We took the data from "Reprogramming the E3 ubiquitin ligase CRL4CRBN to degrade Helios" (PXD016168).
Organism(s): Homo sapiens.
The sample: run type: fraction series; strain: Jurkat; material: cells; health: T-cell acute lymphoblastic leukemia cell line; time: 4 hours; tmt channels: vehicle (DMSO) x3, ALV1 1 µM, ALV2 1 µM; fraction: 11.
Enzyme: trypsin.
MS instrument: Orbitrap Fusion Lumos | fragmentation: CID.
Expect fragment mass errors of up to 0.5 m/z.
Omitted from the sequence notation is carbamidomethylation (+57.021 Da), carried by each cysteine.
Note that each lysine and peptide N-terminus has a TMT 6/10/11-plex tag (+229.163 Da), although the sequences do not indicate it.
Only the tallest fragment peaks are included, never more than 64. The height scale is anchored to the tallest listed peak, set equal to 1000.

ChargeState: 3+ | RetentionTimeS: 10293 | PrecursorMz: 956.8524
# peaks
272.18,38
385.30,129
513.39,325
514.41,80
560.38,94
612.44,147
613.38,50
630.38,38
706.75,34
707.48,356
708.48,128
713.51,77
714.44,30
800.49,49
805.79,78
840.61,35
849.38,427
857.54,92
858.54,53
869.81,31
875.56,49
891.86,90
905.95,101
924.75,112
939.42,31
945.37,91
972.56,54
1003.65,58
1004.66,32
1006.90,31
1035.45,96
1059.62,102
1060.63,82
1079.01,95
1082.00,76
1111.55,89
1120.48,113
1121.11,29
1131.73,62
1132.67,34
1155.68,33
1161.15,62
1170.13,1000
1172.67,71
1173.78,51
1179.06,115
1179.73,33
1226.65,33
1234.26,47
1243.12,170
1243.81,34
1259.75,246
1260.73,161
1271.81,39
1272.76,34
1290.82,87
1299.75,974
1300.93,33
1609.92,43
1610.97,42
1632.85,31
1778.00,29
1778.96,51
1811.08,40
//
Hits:
- TSAAFPAQQQPLQVLSDGSTVQLPR: almost certain, 99%
Modifications: only the fixed ones
Chemical formula: C123[13C]4H207N34[15N]O40
Mass error: +0.3 ppm
Cleavages seen: 17 of 24
Protein match: Isoform 4 of Putative EP400-like protein (EP400P1, Q6ZTU2-5)
Organism: Homo sapiens
Observed mass: 2867.535 Da
Residues the ladder does not order: T1-A4, P6-A7, P11-Q13, P24-R25
Peaks accounted for:
b14++ 849.38
b5+ 707.48
y4+ 513.39
b10+ 1259.75
b22++ 1243.12
b10+ 13C 1260.73
y5+ 612.44
y3+ 385.30
b5+ 13C 708.48
b21++ 1179.06
b20-H2O++ 1120.48
y17-H2O++ 924.75
y10+ 1059.62
b15++ 905.95
b18++ 1035.45
b19++ 1079.01
b4+ 560.38
y8+ 857.54
y10+ 13C 1060.63
y4+ 13C 514.41
y15++ 805.79
y6+ 713.51
y11+ 1172.67
b9+ 1131.73
b8+ 1003.65
y9+ 972.56
y8+ 13C 858.54
y11+ 13C 1173.78
y5+ 13C 613.38
y7+ 800.49
b7+ 875.56
y15+ 1609.92
y15+ 13C 1610.97
y12+ 1271.81
y2+ 272.18
y12+ 13C 1272.76
b9+ 13C 1132.67
b8+ 13C 1004.66
y16++ 869.81
y6+ 13C 714.44